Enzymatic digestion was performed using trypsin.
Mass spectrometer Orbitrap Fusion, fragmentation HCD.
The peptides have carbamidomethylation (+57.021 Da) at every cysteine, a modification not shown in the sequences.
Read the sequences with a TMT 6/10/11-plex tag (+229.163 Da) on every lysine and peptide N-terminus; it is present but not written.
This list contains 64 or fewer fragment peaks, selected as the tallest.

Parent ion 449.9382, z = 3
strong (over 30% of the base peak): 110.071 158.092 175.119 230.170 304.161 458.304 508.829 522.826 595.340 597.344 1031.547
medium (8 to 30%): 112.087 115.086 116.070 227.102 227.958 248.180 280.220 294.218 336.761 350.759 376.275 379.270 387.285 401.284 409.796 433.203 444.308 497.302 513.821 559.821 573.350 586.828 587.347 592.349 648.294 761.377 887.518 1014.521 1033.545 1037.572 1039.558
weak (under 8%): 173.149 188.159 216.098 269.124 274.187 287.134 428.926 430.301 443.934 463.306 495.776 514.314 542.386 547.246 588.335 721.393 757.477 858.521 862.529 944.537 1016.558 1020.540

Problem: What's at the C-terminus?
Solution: R, arginine.

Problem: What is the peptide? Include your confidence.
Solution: KLTNEQ(+0.98)R, probability 99%

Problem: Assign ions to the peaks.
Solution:
mz,ion
112.09,imm. R-NH3
158.09,y1-NH3+
175.12,y1+
230.17,cleaved tag
287.13,y2-NH3+
294.22,b1++
304.16,y2+
350.76,b2++
401.28,b3++
433.20,y3+
443.93,precursor-H2O+++
458.30,b4++
513.82,b5-H2O++
514.31,b5-NH3++
522.83,b5++
547.25,y4+
587.35,b6++
648.29,y5+
761.38,y6+